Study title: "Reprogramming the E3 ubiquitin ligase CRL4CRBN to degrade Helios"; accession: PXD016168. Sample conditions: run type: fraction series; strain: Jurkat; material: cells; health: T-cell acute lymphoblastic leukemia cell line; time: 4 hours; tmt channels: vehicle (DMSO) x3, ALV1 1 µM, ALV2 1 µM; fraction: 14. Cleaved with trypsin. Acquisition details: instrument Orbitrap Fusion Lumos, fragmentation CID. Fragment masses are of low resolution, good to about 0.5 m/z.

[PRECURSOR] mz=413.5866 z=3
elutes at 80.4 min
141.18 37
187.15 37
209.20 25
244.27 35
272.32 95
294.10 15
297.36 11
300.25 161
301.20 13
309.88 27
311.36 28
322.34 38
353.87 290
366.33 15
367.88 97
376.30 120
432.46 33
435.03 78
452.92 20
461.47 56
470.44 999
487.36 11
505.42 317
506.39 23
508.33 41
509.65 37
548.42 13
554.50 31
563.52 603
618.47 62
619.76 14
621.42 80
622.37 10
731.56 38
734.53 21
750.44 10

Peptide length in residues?
8 amino acid residues.

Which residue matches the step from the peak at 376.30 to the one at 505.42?
Between the peaks lies a gap of 129.12, matching glutamate (E), for which the residue mass is 129.04.

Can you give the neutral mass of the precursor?
Evaluating 3 × (m/z − 1.00728) gives 1237.738 Da.

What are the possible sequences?
* LWAHLIEK(tmt): confident, 99%

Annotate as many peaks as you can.
| m/z | ion |
|---|---|
| 272.32 | a2 |
| 300.25 | b2 |
| 309.88 | y3 2+ |
| 311.36 | b5 2+ |
| 367.88 | b6 2+ |
| 376.30 | y1 |
| 432.46 | b7 2+ |
| 435.03 | y5 2+ |
| 461.47 | y6-H2O 2+ |
| 470.44 | y6 2+ |
| 505.42 | y2 |
| 506.39 | y2 isotope |
| 508.33 | b4 |
| 554.50 | y7-H2O 2+ |
| 563.52 | y7 2+ |
| 618.47 | y3 |
| 621.42 | b5 |
| 622.37 | b5 isotope |
| 731.56 | y4 |
| 734.53 | b6 |

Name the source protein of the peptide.
Methylmalonyl-CoA mutase, mitochondrial (MMUT, P22033), residues 328 to 335.